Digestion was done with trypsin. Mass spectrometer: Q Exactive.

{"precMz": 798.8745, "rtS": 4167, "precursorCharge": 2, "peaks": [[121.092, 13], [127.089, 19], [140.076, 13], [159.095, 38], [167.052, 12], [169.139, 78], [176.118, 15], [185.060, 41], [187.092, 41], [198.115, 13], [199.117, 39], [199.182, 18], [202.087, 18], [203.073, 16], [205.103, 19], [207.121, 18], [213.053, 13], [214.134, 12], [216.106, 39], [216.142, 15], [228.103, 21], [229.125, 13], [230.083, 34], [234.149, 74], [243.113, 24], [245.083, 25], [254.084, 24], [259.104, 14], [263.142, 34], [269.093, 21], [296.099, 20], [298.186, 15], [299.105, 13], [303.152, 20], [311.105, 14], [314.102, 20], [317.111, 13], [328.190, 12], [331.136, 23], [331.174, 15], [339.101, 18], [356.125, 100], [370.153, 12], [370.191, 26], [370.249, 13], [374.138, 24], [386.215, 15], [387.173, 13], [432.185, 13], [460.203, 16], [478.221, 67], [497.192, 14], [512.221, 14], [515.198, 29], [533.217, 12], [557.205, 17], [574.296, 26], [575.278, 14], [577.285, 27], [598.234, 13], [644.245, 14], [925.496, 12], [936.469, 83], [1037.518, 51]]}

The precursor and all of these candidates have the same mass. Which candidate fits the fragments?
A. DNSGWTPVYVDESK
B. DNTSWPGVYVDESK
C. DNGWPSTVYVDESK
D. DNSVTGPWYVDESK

(A)

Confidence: 0.99
Explained peaks:
* 356.13 = b4-H2O
* 936.47 = y8
* 234.15 = y2
* 478.22 = y4
* 1037.52 = y9
* 159.10 = imm. W
* 230.08 = b2
* 577.29 = y5
* 574.30 = internal PVYVD
* 374.14 = b4
* 202.09 = a2
* 460.20 = y4-H2O
* 216.14 = y2-H2O
* 259.10 = internal NSG
* 644.25 = b6-NH3
* 213.05 = b2-NH3
* 299.11 = b3-H2O
* 317.11 = b3